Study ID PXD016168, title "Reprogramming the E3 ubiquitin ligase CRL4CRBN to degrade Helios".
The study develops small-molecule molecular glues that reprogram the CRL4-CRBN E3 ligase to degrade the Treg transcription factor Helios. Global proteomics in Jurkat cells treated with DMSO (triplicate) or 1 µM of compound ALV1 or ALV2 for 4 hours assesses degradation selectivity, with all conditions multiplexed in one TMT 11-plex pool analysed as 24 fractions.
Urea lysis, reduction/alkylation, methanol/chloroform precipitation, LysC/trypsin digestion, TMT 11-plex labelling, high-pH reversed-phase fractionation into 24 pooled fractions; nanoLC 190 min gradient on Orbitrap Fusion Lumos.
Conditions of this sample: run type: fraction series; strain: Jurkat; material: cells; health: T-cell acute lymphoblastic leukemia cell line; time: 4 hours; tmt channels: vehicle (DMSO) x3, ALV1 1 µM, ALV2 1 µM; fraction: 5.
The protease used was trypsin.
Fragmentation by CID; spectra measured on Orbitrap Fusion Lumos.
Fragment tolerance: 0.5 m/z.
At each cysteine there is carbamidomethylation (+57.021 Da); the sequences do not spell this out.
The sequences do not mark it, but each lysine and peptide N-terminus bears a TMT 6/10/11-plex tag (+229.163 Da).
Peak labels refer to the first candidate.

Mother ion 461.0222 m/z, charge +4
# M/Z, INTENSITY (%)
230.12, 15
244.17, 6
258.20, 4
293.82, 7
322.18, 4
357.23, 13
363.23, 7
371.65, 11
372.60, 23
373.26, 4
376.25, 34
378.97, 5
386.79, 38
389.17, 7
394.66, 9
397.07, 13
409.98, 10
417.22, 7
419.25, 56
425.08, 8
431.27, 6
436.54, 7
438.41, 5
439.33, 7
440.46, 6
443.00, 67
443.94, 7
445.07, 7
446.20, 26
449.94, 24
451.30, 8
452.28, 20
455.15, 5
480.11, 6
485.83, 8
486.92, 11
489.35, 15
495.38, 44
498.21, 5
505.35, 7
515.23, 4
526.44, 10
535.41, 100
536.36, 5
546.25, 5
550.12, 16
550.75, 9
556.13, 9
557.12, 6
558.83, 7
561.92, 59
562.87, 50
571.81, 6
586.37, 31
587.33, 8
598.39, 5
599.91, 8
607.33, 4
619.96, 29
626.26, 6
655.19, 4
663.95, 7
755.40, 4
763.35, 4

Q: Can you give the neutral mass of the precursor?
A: (m/z − 1.00728) × 4 = 1840.060 Da.

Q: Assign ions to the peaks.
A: y1 +K = 376.25, y2 +L = 489.35, y3 +P = 586.37, y4²⁺ +R = 371.65, y6²⁺ +TE = 486.92, y7²⁺ +P = 535.41, y7³⁺ = 357.23, y8²⁺ +E = 599.91, y9²⁺ +Q = 663.95, y9³⁺ = 443.00, b2 +RE = 515.23, b4²⁺ +QE = 386.79, b7²⁺ +PTE = 550.12, b8³⁺ +R = 419.25, y7-H2O²⁺ = 526.44, y3 M+1 = 587.33

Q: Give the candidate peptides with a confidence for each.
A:
  REQEPTERPLK (secure, 99%)